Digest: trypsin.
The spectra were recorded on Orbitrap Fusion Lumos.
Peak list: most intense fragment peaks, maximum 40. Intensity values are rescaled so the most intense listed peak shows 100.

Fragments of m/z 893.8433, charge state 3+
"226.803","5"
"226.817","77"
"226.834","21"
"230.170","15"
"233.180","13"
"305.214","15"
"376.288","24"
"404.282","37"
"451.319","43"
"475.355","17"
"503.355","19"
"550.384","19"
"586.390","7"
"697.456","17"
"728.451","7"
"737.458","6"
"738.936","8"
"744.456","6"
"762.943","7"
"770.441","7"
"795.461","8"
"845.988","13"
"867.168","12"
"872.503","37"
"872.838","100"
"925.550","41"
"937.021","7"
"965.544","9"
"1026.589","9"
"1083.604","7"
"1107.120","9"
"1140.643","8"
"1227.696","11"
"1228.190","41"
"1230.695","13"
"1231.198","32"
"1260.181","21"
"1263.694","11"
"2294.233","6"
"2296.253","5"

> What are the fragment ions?
872.838 precursor-CH4SO+++ M+1, 451.319 y_1, 925.550 y_5, 872.503 precursor-CH4SO+++, 404.282 b_1, 376.288 a_1, 503.355 b_2, 550.384 y_2, 697.456 y_3, 475.355 a_2, 305.214 tag ion, 1026.589 y_6, 1140.643 y_7, 770.441 b_9++, 586.390 b_3-CH4SO, 744.456 b_5-CH4SO

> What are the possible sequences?
[TMTpro]-VVM[Oxidation]TGPSK[TMTpro]DNTPMFVK[TMTpro] (0.90)

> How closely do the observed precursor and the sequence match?
With a calculated m/z of 893.8392, the error comes to +4.6 ppm.

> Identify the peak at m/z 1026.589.
The peak at m/z 1026.589 comes from y_6, that is, the last 6 residues (TPMFVK), charge 1+.

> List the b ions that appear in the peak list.
b1, b2 and b9.